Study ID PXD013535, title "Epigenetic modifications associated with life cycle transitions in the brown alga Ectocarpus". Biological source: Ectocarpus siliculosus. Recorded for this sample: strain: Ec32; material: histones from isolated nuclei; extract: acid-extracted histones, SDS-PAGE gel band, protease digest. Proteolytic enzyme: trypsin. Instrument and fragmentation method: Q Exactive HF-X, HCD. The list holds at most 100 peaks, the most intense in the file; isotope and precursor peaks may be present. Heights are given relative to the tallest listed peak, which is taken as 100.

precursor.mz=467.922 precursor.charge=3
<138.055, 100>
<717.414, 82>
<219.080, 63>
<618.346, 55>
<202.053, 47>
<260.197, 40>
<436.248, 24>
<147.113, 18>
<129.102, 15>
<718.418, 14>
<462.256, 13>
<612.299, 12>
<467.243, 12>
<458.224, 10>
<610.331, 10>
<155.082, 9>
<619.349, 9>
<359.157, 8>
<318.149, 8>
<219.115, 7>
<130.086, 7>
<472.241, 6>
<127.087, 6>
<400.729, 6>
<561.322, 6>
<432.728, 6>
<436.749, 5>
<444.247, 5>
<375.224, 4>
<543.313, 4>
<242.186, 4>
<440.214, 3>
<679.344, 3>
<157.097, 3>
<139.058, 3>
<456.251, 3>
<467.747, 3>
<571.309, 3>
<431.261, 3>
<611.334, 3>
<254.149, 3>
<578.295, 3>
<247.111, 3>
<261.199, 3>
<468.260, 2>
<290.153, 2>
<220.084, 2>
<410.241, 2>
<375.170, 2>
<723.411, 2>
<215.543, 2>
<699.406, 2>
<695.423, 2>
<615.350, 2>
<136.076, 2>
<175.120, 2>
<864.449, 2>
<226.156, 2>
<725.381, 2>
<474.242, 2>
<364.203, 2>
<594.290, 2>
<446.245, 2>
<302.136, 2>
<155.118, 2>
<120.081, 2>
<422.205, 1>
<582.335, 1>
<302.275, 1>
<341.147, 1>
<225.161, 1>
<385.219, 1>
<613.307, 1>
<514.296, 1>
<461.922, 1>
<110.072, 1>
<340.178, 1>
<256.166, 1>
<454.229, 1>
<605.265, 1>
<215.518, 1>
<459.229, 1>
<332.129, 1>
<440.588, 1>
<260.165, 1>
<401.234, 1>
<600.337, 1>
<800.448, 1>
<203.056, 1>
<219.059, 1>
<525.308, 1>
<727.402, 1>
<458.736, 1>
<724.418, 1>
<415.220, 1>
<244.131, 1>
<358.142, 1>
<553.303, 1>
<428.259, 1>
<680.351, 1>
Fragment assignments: 147.113 (y1 +K), 431.261 (y4 +ANV), 578.295 (y5 +M(ox)), 679.344 (y6 +T), 340.178 (y6²⁺), 385.219 (b3 +LRD), 456.251 (b4 +A), 553.303 (b5 +P), 610.331 (b6 +G), 723.411 (b7 +L), 129.102 (y1-H2O), 130.086 (y1-NH3), 514.296 (y5-CH4SO), 615.350 (y6-CH4SO), 127.087 (b2-NH3²⁺), 428.259 (a4), 582.335 (a6), 695.423 (a7), 461.922 (parent-H2O³⁺), 611.334 (b6 M+1), 680.351 (y6 M+1), 724.418 (b7 M+1)
ID: LRDAPGLTM(ox)ANVK
P(correct): 0.90
PTMs: oxidation on M9; Elemental formula: C59H104N18O19S; Monoisotopic mass: 1400.7446 Da; Share of listed intensity explained: 12%; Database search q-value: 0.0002; Order taken from the database: L1-D3, A10-V12
Further peaks fit a co-eluting peptide: AM(ox)VGVSDIK, 2+, precursor 468.25. Ions: 219.080 (b2), 260.197 (y2), 318.149 (b3), 375.170 (b4), 375.224 (y3), 462.256 (y4), 474.242 (b5), 561.322 (y5), 618.346 (y6), 717.414 (y7), 864.449 (y8)